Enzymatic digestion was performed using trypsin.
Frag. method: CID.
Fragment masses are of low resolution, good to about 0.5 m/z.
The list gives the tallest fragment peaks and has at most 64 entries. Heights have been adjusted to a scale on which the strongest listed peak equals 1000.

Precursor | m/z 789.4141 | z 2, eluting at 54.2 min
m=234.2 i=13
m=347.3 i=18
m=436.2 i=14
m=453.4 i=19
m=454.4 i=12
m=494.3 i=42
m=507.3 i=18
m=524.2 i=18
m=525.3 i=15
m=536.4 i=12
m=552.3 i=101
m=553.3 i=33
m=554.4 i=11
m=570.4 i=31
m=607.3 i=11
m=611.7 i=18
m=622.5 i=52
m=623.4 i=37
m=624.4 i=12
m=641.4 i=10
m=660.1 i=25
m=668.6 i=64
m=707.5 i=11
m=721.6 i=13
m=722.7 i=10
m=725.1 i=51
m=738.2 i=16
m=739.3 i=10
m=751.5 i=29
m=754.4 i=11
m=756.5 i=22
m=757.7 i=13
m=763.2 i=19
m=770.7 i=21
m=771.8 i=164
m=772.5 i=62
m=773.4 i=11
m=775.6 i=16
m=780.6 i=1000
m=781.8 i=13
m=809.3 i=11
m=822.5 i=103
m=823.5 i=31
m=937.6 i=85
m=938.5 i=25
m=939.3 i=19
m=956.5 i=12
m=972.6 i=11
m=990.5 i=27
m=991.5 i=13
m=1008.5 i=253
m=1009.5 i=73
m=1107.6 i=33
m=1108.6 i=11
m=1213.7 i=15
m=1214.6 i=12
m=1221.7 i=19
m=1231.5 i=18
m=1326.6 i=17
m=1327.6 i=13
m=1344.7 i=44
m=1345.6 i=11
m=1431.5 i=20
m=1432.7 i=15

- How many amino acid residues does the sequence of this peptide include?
  Length: 14 residues.

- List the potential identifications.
  ELNNVADAEKFLSK
Match confidence: firm

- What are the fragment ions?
  y4 at 494.3, y5 at 622.5, y6 at 751.5, y7 at 822.5, y8 at 937.6, y9 at 1008.5, y10 at 1107.6, y12^2 at 668.6, y13^2 at 725.1, b5 at 570.4, b7 at 756.5, b12 at 1344.7, y9-H2O at 990.5, b5-H2O at 552.3, precursor-H2O^2 at 780.6, b7+i at 757.7, y7+i at 823.5, y9-H2O+i at 991.5, y9+i at 1009.5, y10+i at 1108.6, b12+i at 1345.6

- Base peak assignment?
  m/z 780.6 is identified as precursor-H2O^2, representing the whole peptide after loss of water.